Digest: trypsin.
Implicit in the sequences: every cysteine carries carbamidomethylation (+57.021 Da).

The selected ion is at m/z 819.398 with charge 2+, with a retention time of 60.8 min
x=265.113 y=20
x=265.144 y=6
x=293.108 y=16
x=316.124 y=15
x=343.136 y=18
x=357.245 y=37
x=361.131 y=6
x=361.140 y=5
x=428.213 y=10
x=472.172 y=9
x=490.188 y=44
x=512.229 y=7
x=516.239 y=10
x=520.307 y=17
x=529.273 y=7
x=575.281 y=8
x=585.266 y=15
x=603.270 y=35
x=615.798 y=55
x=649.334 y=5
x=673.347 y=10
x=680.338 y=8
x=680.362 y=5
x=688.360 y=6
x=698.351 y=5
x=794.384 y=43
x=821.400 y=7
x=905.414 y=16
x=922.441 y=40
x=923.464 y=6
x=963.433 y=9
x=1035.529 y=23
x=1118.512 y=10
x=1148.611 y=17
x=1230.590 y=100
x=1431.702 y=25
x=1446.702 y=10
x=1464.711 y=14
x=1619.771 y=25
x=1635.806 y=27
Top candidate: SSWELLQNCYPIK 0.99
Elemental formula: C74H112N18O22S
Monoisotopic mass: 1636.7919 Da
Bonds covered: 7 of 12
Observed mass: 1636.781 Da
Peaks accounted for: 343.14 [b3-H2O], 357.25 [y3], 472.17 [b4-H2O], 490.19 [b4], 516.24 [int SWEL], 520.31 [y4], 575.28 [a5], 585.27 [b5-H2O], 603.27 [b5], 680.34 [y5], 698.35 [b6-H2O], 794.38 [y6], 905.41 [y7-NH3], 922.44 [y7], 1035.53 [y8], 1118.51 [b9], 1148.61 [y9], 1446.70 [y11-NH3]